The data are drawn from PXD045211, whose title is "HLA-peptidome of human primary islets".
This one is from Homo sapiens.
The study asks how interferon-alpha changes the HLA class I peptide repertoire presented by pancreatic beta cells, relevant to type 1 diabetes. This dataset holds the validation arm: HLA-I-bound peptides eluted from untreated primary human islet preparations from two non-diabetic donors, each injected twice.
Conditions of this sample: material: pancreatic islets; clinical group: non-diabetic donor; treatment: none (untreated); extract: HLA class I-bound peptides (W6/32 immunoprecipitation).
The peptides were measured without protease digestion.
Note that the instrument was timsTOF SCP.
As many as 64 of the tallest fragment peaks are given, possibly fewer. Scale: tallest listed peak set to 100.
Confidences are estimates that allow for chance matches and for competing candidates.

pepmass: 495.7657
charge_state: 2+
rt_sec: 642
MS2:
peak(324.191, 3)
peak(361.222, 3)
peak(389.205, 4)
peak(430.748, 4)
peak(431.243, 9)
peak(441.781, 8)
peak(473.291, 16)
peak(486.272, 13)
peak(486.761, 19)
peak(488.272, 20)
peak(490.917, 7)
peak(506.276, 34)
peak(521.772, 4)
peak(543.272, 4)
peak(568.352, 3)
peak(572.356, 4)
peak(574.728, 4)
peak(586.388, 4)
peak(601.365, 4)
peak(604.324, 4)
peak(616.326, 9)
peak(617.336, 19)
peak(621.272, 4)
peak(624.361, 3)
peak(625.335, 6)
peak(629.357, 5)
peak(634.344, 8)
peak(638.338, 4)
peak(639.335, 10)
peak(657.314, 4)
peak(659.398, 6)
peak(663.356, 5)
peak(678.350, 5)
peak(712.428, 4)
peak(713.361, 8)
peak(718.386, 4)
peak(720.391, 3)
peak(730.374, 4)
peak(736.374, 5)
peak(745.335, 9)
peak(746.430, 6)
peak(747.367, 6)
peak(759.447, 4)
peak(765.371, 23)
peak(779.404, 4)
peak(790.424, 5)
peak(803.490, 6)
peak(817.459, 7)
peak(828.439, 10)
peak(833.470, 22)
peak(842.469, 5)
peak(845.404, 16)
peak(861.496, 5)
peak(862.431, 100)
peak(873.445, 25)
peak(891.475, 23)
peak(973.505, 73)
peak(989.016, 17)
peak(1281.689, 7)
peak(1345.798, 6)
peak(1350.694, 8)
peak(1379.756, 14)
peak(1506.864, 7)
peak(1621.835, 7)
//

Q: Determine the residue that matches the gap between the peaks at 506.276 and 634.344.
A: They sit 128.068 apart, and that matches glutamine (Q) (residue mass 128.059).

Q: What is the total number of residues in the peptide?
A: Residue count: 9.

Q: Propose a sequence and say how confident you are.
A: KPMQPGPHV
Conf.: 99%

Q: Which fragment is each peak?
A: y8 = 862.431 | y5 = 506.276 | b8 = 873.445 | y7 = 765.371 | precursor-H2O 2+ = 486.761 | y8-NH3 = 845.404 | b6 = 639.335 | y6 = 634.344 | b7 = 736.374 | b7-H2O = 718.386